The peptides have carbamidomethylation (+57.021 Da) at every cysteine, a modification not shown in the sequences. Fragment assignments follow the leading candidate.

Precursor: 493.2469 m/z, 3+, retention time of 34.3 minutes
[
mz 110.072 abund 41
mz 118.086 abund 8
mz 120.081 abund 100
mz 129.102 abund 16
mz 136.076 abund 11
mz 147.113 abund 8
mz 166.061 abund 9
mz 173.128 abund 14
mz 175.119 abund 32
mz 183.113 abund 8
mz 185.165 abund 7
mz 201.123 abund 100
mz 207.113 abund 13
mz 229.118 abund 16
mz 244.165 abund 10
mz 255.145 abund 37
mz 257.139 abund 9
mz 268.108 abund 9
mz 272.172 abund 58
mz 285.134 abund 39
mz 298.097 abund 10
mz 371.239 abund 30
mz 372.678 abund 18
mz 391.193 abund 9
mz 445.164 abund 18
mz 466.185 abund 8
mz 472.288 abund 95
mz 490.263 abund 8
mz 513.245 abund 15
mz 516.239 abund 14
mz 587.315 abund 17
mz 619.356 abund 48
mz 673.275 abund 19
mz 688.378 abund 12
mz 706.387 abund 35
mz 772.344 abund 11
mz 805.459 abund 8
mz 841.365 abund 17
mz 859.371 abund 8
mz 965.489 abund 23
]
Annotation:
y1+	175.12
y2+	272.17
y3+	371.24
y4+	472.29
y5+	619.36
y6+	706.39
y7+	805.46
y8+	965.49
b2+	229.12
b4+	513.25
b5+	673.28
b6+	772.34
b7+	859.37
y2-NH3+	255.15
y6-H2O+	688.38
b7-H2O+	841.37
a2+	201.12
internal FH-CO	257.14
internal FH	285.13
internal HC	298.10
internal FHC	445.16
H immonium	110.07
F immonium	120.08
Rank 1: DLFHCVSFTVPR
ID confidence: near certain
Theoretical neutral mass: 1476.7184 Da
Precursor mass error: +0.3 ppm
Backbone bonds with an ion: 9 of 11
Protein match: Alpha-2-macroglobulin (A2M, A0A452R4E0)
Protein positions: 107-118
Neutral mass: 1476.719 Da
Residues whose order the peaks leave open: D1-L2, F3-H4

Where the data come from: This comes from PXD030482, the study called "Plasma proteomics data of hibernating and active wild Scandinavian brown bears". This one is from Ursus arctos arctos. Plasma proteomics of wild subadult Scandinavian brown bears sampled during hibernation (winter) and in the active state (summer). Paired winter and summer samples from the same bears allow identification of proteins linked to hibernation physiology. Sample details: material: blood plasma (EDTA); extract: 50K MWCO filter permeate. The enzyme used for digestion was trypsin. The spectra come from Q Exactive HF, and fragmentation was by HCD.